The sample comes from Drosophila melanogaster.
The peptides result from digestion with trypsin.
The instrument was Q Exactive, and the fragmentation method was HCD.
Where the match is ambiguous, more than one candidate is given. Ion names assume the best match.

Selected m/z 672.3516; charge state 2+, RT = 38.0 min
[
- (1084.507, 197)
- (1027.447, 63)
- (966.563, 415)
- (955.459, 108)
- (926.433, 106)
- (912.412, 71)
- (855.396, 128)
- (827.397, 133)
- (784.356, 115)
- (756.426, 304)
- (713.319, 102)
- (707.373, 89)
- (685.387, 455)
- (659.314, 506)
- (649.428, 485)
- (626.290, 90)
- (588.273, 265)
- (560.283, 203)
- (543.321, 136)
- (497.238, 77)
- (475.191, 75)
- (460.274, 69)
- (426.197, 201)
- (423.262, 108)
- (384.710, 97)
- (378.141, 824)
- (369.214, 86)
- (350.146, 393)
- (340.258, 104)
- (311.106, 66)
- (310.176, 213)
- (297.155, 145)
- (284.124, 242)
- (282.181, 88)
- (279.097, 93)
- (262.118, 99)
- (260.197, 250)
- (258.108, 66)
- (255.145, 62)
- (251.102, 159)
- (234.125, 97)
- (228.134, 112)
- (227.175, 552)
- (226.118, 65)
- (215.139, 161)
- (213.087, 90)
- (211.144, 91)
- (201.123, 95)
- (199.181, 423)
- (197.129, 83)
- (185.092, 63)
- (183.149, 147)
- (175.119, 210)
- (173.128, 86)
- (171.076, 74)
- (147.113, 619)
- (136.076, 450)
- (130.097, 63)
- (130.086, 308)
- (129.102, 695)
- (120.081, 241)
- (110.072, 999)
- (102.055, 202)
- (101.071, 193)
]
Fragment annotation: 147.113 is y1, 260.197 is y2, 685.387 is y6, 756.426 is y7, 966.563 is y9, 378.141 is b3, 475.191 is b4, 588.273 is b5, 659.314 is b6, 827.397 is b8, 955.459 is b9, 1084.507 is b10, 129.102 is y1-H2O, 130.086 is y1-NH3, 213.087 is a2, 350.146 is a3, 560.283 is a5, 183.149 is int(PI-CO), 211.144 is int(PI), 258.108 is int(QE), 282.181 is int(PIA), 297.155 is int(PAQ), 426.197 is int(PAQE), 101.071 is imm Q, 102.055 is imm E, 110.072 is imm H
Top hit: (pyro)-QEHPIAPAQEIK
Confidence: 0.99
Could also be: none
Mods: cyclisation to pyroglutamate on the N-terminus
Molecular formula: C60H94N16O19
Precursor error: +0.4 ppm
Bond coverage: 8 of 11
Organism: Drosophila melanogaster
Precursor neutral mass: 1342.689 Da
Order taken from the database: Q1-H3, P7-A8